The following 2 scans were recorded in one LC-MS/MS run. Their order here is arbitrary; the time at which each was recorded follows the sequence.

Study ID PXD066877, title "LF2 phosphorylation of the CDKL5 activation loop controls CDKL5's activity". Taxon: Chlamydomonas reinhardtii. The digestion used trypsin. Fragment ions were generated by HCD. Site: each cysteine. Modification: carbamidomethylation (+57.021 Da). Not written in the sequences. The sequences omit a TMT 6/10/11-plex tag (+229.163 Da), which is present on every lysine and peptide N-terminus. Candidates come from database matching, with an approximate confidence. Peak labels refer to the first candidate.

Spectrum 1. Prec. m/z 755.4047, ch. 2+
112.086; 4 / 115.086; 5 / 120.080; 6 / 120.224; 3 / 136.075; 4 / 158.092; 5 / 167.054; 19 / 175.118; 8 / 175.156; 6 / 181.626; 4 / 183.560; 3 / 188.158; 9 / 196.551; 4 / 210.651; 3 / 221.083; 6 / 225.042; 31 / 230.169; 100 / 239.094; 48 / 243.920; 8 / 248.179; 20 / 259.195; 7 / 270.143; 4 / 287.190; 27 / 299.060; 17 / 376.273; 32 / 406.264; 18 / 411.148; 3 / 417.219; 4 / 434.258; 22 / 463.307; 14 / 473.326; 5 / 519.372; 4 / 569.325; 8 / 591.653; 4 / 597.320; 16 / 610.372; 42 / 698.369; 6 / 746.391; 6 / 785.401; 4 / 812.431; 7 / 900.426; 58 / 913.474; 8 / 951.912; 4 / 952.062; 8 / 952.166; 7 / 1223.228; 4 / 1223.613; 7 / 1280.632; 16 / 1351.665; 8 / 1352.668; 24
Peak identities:
y_1	376.27
y_2	463.31
y_3	610.37
y_5	812.43
y_6	913.47
y_8	1223.61
b_1	287.19
b_2	434.26
b_3	597.32
b_4	698.37
b_5	785.40
b_6	900.43
a_1	259.20
a_2	406.26
a_3	569.33
precursor-H2O++	746.39
Imm-F	120.08
Imm-Y	136.08
intact tag	230.17
Candidate: GFYTSDFSK - confident, 99%
Recorded at 180.0 min

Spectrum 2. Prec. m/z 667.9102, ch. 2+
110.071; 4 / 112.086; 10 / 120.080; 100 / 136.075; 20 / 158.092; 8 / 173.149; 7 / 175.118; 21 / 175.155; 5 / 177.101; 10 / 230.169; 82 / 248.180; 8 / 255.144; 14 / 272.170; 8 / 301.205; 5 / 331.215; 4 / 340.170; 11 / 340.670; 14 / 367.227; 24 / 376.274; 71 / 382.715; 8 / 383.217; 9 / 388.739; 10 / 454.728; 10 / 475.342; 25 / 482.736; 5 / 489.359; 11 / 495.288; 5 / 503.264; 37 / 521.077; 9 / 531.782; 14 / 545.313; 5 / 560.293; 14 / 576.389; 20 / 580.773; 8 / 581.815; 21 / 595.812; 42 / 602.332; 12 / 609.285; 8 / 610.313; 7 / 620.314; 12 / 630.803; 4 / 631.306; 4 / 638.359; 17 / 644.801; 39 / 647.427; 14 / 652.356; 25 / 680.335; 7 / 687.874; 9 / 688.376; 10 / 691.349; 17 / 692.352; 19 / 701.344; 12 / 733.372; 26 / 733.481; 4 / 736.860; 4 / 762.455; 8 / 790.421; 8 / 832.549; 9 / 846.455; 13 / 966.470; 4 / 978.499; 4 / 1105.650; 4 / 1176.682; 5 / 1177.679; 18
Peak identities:
y_1	376.27
y_2	489.36
y_4	733.48
y_5	832.55
b_1	331.22
b_3	503.26
b_4	602.33
b_5	733.37
b_6	846.46
intact tag	230.17
Candidate: TGDVMILK - confident, 99%
Recorded at 178.8 min